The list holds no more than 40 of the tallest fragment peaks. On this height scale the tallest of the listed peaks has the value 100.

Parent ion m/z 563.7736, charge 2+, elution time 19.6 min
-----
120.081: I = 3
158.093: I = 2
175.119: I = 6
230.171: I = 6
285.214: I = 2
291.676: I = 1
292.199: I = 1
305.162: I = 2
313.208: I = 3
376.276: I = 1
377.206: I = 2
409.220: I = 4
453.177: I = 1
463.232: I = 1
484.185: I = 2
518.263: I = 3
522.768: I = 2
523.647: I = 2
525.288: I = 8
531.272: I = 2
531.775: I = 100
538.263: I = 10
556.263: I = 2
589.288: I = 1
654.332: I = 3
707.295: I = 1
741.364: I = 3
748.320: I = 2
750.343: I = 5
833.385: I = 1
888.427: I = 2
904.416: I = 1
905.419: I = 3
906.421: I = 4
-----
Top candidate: [TMT6plex]-M[Oxidation]PDESFR [0.98]
Calculated monoisotopic mass: 1125.5327 Da | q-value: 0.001 | Observed mass: 1125.533 Da
Peak assignments:
  175.119 y1
  409.220 y3
  538.263 y4
  750.343 y6
  377.206 b1
  589.288 b3
  158.093 y1-NH3
  305.162 y2-NH3
  525.288 b3-CH4SO
  654.332 b4-CH4SO
  741.364 b5-CH4SO
  888.427 b6-CH4SO
  531.775 precursor-CH4SO(2+)
  120.081 Imm-F
  230.171 cleaved tag

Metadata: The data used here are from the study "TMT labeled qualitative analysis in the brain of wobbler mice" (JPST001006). Source species: Mus musculus. Brain proteins digested, TMT-labelled, pooled, high-pH reversed-phase fractionated; LC-MS/MS on Q Exactive. Experimental condition: material: brain; tmt mix: wobbler and wild type; fraction: 5. The proteins underwent trypsin digestion. Acquisition was done on Q Exactive.